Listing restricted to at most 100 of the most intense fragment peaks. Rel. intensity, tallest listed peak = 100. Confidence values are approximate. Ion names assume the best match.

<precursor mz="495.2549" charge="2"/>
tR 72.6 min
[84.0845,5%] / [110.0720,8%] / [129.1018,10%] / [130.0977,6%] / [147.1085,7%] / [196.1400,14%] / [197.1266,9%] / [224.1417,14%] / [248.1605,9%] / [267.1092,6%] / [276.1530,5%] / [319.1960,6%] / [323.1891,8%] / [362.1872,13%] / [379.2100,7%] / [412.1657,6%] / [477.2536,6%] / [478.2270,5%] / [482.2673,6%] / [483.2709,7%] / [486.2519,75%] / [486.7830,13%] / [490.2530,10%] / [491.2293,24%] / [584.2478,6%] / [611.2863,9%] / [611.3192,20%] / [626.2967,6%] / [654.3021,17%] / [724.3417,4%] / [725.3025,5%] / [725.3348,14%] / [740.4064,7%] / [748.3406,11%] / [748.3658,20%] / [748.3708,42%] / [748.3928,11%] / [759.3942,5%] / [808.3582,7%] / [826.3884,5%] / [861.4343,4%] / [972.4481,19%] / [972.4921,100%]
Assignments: immonium H = 110.0720 | y_1-H2O = 129.1018 | b_2-H2O = 224.1417 | y_2 = 248.1605 | y_3 = 319.1960 | b_3-NH3 = 362.1872 | b_3 = 379.2100 | y_4 = 482.2673 | parent-H2O++ = 486.2519 | b_4-NH3 = 491.2293 | b_6-H2O = 724.3417 | b_6-NH3 = 725.3348 | y_6 = 748.3658 | b_7-NH3 = 826.3884 | y_7 = 861.4343
Leading candidate: QLHEYATK - 99%
Modifications: none | Formula: C44H68N12O14 | Error: -2.6 ppm | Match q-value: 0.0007

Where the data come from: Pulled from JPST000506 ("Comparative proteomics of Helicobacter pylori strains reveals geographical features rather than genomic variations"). Sample conditions: organism: Helicobacter pylori. Proteins were cut into peptides with trypsin.